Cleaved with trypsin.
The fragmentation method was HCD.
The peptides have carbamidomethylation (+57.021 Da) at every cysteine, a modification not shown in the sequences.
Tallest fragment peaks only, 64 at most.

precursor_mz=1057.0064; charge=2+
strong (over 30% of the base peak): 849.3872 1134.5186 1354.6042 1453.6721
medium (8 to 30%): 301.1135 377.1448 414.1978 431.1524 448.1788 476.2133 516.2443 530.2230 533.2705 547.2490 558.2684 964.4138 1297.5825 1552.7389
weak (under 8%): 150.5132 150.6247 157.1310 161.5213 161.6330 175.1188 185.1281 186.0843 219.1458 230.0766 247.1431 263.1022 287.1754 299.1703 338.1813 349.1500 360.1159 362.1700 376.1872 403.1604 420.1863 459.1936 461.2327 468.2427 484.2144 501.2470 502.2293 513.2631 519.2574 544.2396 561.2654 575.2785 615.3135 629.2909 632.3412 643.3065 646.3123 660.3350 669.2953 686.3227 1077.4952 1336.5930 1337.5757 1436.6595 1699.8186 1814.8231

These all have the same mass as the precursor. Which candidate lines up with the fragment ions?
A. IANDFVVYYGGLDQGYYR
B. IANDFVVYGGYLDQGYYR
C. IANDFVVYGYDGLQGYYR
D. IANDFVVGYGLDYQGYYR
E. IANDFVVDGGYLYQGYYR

The answer is D. Tally of matched b and y ions: 15 for A, 17 for B, 16 for C, 20 for D and 16 for E.

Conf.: 0.99
Assignments: y1 at 175.12 | y2 at 338.18 | y3 at 501.25 | y4 at 558.27 | y5 at 686.32 | y6 at 849.39 | y7 at 964.41 | y8 at 1077.50 | y9 at 1134.52 | y10 at 1297.58 | y11 at 1354.60 | y12 at 1453.67 | y13 at 1552.74 | y14 at 1699.82 | y15 at 1814.82 | b2 at 185.13 | b3 at 299.17 | b4 at 414.20 | b5 at 561.27 | b6 at 660.34 | y3-NH3 at 484.21 | y5-NH3 at 669.30 | y11-H2O at 1336.59 | y11-NH3 at 1337.58 | b5-NH3 at 544.24 | b6-NH3 at 643.31 | a2 at 157.13 | a5 at 533.27 | a6 at 632.34 | int ND at 230.08 | int FV at 247.14 | int DF at 263.10 | int AND at 301.11 | int YQG at 349.15 | int DFV at 362.17 | int NDF at 377.14 | int ANDF at 448.18 | int NDFV at 476.21